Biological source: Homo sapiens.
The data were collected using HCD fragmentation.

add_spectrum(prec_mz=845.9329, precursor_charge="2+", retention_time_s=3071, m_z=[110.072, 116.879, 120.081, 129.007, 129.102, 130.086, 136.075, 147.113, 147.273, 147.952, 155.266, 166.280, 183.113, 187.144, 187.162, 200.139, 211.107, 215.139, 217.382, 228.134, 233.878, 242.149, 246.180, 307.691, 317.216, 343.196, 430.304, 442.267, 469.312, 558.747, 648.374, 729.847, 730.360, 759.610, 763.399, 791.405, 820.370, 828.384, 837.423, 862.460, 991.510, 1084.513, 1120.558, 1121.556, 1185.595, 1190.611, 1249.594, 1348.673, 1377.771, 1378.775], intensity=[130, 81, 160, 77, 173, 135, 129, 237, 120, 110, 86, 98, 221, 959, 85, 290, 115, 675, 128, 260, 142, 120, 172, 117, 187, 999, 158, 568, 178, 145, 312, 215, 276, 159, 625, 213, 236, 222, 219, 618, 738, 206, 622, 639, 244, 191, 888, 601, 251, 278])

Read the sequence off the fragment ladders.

A precursor at m/z 845.9329 with charge 2+ means a neutral mass of 1689.851 Da.

y ions: C-terminus first, starting mass water plus a proton (19.018):
y1 147.113: +128.095 = K
y2 246.180: +99.067 = V
y3 317.216: +71.036 = A
y4 430.304: +113.088 = L/I
y6 648.374: +218.070 = possibly A + M(+15.99), or M + S (order not shown)
y7 763.399: +115.025 = D
y8 862.460: +99.061 = V
y9 991.510: +129.050 = E
y10 1120.558: +129.048 = E
y11 1249.594: +129.036 = E
y12 1348.673: +99.079 = V
Remainder from the last y ion to MH+: 342.19 = possibly R + W (order not shown)

Starting from a proton (1.007), the b series reads from the N-terminus:
b2 215.139: +214.132 = possibly L/I + T (order not shown)
b3 343.196: +128.057 = Q
b4 442.267: +99.071 = V

So far the sequence reads <214.132>QVEEEVD<218.070>LAVK, with masses in place of the unread parts. Mass does not tell L from I, so L stands for either.

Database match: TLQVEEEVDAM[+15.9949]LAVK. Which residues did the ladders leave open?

214.132: TL, 214.132 by calculation
218.070: AM[+15.9949], 218.073 by calculation
Total: 1689.850 Da calculated, 1689.851 Da from the precursor.

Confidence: 0.99
Marked peaks:
  147.113 y1
  246.180 y2
  317.216 y3
  430.304 y4
  648.374 y6
  763.399 y7
  862.460 y8
  991.510 y9
  1120.558 y10
  1249.594 y11
  1348.673 y12
  215.139 b2
  343.196 b3
  442.267 b4
  129.102 y1-18
  130.086 y1-17
  1185.595 y11-64
  729.847 y13-18(2+)
  730.360 y13-17(2+)
  187.144 a2
  837.423 prec-17(2+)
  200.139 int. QV-28
  228.134 int. QV
  242.149 int. LQ
  1121.556 y10 M+1